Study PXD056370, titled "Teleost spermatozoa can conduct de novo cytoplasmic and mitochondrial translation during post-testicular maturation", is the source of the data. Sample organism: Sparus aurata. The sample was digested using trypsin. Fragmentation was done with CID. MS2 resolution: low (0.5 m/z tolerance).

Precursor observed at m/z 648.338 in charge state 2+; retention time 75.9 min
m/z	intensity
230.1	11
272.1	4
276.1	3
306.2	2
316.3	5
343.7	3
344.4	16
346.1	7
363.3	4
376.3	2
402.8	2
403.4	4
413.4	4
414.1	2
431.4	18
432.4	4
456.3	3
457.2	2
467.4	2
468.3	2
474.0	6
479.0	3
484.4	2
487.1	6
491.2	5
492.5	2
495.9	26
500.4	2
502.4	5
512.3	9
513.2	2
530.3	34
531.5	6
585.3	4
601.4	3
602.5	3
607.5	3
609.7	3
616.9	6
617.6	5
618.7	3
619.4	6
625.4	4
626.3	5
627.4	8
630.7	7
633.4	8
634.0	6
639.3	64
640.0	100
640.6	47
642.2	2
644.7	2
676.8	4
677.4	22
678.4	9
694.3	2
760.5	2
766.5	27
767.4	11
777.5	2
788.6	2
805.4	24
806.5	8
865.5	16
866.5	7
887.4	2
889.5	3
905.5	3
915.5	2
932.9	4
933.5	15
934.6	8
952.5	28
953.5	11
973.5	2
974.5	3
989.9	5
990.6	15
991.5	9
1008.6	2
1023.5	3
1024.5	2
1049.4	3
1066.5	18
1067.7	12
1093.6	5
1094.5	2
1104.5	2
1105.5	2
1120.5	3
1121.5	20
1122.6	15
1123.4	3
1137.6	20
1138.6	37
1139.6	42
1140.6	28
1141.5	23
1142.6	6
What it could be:
1. [TMT6plex]-NSVFQQGMR [0.99]
Mods: a TMT 6/10/11-plex tag on the N-terminus
Cleavages seen: 8 of 8
Explained peaks: 306.2 is y2; 316.3 is a1; 344.4 is b1; 363.3 is y3; 413.4 is b2-18; 414.1 is b2-17; 431.4 is b2; 432.4 is b2 iso1; 491.2 is y4; 502.4 is a3; 512.3 is b3-18; 530.3 is b3; 531.5 is b3 iso1; 619.4 is y5; 639.3 is parent-18(2+); 677.4 is b4; 678.4 is b4 iso1; 766.5 is y6; 767.4 is y6 iso1; 805.4 is b5; 806.5 is b5 iso1; 865.5 is y7; 866.5 is y7 iso1; 915.5 is b6-18; 933.5 is b6; 934.6 is b6 iso1; 952.5 is y8; 953.5 is y8 iso1; 973.5 is b7-17; 990.6 is b7; 991.5 is b7 iso1; 1104.5 is b8-17; 1105.5 is b8-17 iso1; 1121.5 is b8; 1122.6 is b8 iso1